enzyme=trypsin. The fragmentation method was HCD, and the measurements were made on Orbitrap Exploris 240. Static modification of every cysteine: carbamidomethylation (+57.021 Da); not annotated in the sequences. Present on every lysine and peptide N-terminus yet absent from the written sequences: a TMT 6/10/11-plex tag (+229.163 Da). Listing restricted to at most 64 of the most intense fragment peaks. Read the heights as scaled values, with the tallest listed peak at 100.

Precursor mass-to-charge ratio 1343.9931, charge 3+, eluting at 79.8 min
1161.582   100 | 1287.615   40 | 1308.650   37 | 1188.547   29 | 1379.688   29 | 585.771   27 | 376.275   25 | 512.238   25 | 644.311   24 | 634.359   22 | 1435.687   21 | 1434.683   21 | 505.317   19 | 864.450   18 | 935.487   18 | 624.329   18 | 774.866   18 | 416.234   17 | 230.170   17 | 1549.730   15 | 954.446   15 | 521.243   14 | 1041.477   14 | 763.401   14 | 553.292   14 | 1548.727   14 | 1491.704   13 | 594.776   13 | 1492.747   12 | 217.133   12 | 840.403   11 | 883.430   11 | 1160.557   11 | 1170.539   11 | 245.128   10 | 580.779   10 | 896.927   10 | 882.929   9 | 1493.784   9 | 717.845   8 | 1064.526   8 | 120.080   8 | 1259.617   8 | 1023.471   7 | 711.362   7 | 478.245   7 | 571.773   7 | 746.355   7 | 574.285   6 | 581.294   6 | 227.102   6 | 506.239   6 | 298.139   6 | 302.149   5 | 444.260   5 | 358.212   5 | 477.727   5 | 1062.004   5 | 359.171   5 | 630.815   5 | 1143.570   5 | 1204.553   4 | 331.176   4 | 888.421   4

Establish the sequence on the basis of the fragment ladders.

In neutral form, the 3+ precursor at m/z 1343.9931 has a mass of 4028.957 Da.

y ladder (C-terminus first), start = water + proton (19.018):
y1 376.275: +357.257 = K(+229.16)
y2 505.317: +129.042 = E
y3 634.359: +129.042 = E
y4 763.401: +129.042 = E
y5 864.450: +101.049 = T
y6 935.487: +71.037 = A
y7 1064.526: +129.039 = E
y8 1161.582: +97.056 = P
y9 1308.650: +147.068 = F
y10 1379.688: +71.038 = A
What is left from the last y ion to MH+: 2650.28 = residues not identified by this step

Stepping through the b ions from the N-terminus, beginning from a proton (1.007):
b ion 416.234: +415.227 = a gap (could be W, or A + D, or E + G, after taking off the terminal +229.16, in either order)
b ion 553.292: +137.058 = H
b ion 624.329: +71.037 = A
b ion 711.362: +87.033 = S
b ion 840.403: +129.041 = E
b ion 954.446: +114.043 = N
b ion 1041.477: +87.031 = S
b ion 1188.547: +147.070 = F
b ion 1287.615: +99.068 = V
b ion 1434.683: +147.068 = F
b ion 1491.704: +57.021 = G
b ion 1548.727: +57.023 = G

Joining the ladders at b 1548.727 and y 1379.688: 1102.56 = residues not identified by this step

From these steps alone: <415.227>HASENSFVFGG<1102.56>AFPEATEEEK.

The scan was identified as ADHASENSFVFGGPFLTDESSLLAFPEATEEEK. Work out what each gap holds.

415.227 Da is (+229.16)-AD, whose residues add up to 415.227.
1102.56 Da is PFLTDESSLL, whose residues add up to 1102.555.
The whole peptide comes to 4028.957 Da, against 4028.957 measured.

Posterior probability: 0.99
Ions assigned: 1161.582 y8, 1287.615 b10, 1308.650 y9, 1188.547 b9, 1379.688 y10, 585.771 b9-H2O²⁺, 376.275 y1, 512.238 b8-H2O²⁺, 644.311 b10²⁺, 634.359 y3, 1435.687 b11 M+1, 1434.683 b11, 505.317 y2, 864.450 y5, 935.487 y6, 624.329 b4, 774.866 b13²⁺, 416.234 b2, 230.170 cleaved tag, 1549.730 b13 M+1, 954.446 b7, 521.243 b8²⁺, 1041.477 b8, 763.401 y4, 553.292 b3, 1548.727 b13, 1491.704 b12, 594.776 b9²⁺, 217.133 PF-CO internal, 840.403 b6, 1160.557 a9, 1170.539 b9-H2O, 245.128 PF internal, 896.927 b15²⁺, 717.845 b11²⁺, 1064.526 y7, 120.080 imm. F, 1259.617 a10, 1023.471 b8-H2O, 711.362 b5, 746.355 b12²⁺, 574.285 PFLTD internal, 581.294 y8²⁺, 227.102 PE internal, 298.139 PEA internal, 302.149 GPF internal, 358.212 PFL internal, 477.727 b7²⁺, 359.171 FGGP internal, 1143.570 y8-H2O, 1204.553 b21-NH3²⁺, 888.421 b15-NH3²⁺